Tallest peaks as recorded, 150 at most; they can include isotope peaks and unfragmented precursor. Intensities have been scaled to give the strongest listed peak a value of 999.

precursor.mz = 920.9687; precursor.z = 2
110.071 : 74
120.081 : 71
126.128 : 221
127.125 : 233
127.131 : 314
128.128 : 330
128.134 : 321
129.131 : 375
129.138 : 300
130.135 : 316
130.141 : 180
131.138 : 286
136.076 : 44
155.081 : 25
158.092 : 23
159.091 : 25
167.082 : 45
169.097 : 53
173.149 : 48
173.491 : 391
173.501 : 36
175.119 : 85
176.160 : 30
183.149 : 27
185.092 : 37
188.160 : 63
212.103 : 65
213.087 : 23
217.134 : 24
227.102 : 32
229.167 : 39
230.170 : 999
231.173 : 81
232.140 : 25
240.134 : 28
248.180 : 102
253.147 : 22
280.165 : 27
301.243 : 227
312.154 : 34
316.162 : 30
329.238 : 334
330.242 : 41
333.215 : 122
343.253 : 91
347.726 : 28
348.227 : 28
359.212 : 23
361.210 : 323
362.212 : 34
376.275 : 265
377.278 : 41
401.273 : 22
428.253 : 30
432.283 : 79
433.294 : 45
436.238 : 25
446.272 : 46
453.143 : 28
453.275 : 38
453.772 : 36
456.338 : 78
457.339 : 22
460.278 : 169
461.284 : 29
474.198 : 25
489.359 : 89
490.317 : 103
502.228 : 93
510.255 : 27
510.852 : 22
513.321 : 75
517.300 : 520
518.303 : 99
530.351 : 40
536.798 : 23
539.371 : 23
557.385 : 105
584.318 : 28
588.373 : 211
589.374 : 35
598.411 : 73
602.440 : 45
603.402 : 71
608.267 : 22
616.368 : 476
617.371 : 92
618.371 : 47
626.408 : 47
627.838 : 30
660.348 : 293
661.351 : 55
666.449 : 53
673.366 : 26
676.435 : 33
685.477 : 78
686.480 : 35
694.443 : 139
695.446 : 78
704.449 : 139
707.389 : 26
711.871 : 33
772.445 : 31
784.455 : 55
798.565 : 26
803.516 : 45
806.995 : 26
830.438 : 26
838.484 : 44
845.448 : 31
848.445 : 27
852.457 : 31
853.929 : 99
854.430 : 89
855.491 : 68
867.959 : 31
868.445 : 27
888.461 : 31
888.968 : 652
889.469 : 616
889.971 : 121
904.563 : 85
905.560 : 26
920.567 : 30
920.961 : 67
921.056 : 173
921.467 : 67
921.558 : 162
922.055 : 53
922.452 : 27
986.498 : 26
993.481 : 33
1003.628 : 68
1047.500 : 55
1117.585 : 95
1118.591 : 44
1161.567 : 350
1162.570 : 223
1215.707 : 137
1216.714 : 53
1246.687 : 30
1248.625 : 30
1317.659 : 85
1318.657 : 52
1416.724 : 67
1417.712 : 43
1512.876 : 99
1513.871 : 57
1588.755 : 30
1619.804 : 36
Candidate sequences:
- [TMT6plex]-MVGVPAAFDMM[Oxidation]LTGR - 80%
- [TMT6plex]-MVGVPAAFDM[Oxidation]MLTGR - 15%
Positional isomers that this scan does not fully resolve.
Precursor neutral mass: 1839.923 Da
Annotation (best match): immonium F = 120.081 | reporter ion = 126.128 | reporter ion = 127.125 | reporter ion = 127.131 | reporter ion = 128.128 | reporter ion = 128.134 | reporter ion = 129.131 | reporter ion = 129.138 | reporter ion = 130.135 | reporter ion = 130.141 | reporter ion = 131.138 | y1-NH3 = 158.092 | y1 = 175.119 | tag ion = 230.170 | tag ion+i = 231.173 | y2 = 232.140 | int. PAA = 240.134 | y3-NH3 = 316.162 | a1 = 333.215 | b1 = 361.210 | b1+i = 362.212 | a2 = 432.283 | y4 = 446.272 | b2 = 460.278 | b2+i = 461.284 | int. PAAFD = 502.228 | b3 = 517.300 | b3+i = 518.303 | a4 = 588.373 | a4+i = 589.374 | b4 = 616.368 | b4+i = 617.371 | b4+2i = 618.371 | y6-CH4SO = 660.348 | y6-CH4SO+i = 661.351 | b6 = 784.455 | b7 = 855.491 | precursor-CH4SO^2 = 888.968 | precursor-CH4SO^2+i = 889.469 | precursor-CH4SO^2+2i = 889.971 | y9-CH4SO = 993.481 | b9 = 1117.585 | b9+i = 1118.591 | y11-CH4SO = 1161.567 | y11-CH4SO+i = 1162.570 | b10 = 1248.625 | y13-CH4SO = 1317.659 | y13-CH4SO+i = 1318.657 | y14-CH4SO = 1416.724
Likely interfering peptide: [TMT6plex]-VPSLPDVTVTLGGK[TMT6plex] [z=2] - y1 = 376.275 | y2 = 433.294 | y3 = 490.317 | b3 = 513.321 | y4 = 603.402 | b4 = 626.408 | y5 = 704.449 | y6 = 803.516 | b6 = 838.484 | y7 = 904.563 | y8 = 1003.628 | y10 = 1215.707 | y13 = 1512.876

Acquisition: Sample source (organism): Sus scrofa domesticus. Proteins were proteolysed with trypsin. Note that the data were acquired on Orbitrap Fusion with HCD fragmentation.